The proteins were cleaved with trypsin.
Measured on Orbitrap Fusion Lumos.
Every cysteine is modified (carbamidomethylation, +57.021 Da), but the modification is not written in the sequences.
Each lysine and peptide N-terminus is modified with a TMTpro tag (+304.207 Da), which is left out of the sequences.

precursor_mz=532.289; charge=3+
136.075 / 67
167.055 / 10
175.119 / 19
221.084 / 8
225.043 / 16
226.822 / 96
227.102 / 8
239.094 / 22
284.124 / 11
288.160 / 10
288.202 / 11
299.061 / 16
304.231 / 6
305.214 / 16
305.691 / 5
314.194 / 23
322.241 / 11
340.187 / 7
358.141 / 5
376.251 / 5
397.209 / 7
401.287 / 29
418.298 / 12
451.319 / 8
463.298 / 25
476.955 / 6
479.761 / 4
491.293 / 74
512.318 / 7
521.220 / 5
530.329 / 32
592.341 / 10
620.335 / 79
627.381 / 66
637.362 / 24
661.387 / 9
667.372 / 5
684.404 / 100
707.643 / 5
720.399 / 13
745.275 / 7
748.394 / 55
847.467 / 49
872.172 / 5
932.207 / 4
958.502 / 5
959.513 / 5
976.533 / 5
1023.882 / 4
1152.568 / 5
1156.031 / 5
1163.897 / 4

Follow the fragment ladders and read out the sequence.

For the precursor at m/z 532.289 in charge state 3+, the neutral mass is 1593.845 Da.

From a start of water plus a proton (19.018), the y ions read from the C-terminal end:
y1 175.119: +156.101 = R
y2 288.202: +113.083 = L/I
y3 401.287: +113.085 = L/I
y4 530.329: +129.042 = E
y5 627.381: +97.052 = P
y6 684.404: +57.023 = G
y7 847.467: +163.063 = Y
Taking the last y ion from MH+ leaves 747.39 = residues left unassigned

b-ion ladder, read starting at the N-terminus, from a single proton (1.007):
b1 491.293: +490.286 = W with the terminal +304.21
b2 620.335: +129.042 = E
b3 748.394: +128.059 = Q

Peptide: WEQYGPELLR | calculated mass: 1593.848 Da. Note that the steps do not separate L from I.

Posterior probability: 99%
Peak annotations: 136.075 is Imm-Y, 175.119 is y1, 227.102 is internal PE, 284.124 is internal GPE, 288.202 is y2, 305.214 is whole tag, 314.194 is y5^2+, 340.187 is internal PEL, 397.209 is internal GPEL, 401.287 is y3, 463.298 is a1, 491.293 is b1, 512.318 is y4-H2O, 530.329 is y4, 592.341 is a2, 620.335 is b2, 627.381 is y5, 667.372 is y6-NH3, 684.404 is y6, 720.399 is a3, 748.394 is b3, 847.467 is y7, 958.502 is y8-NH3, 959.513 is y8-NH3 isotope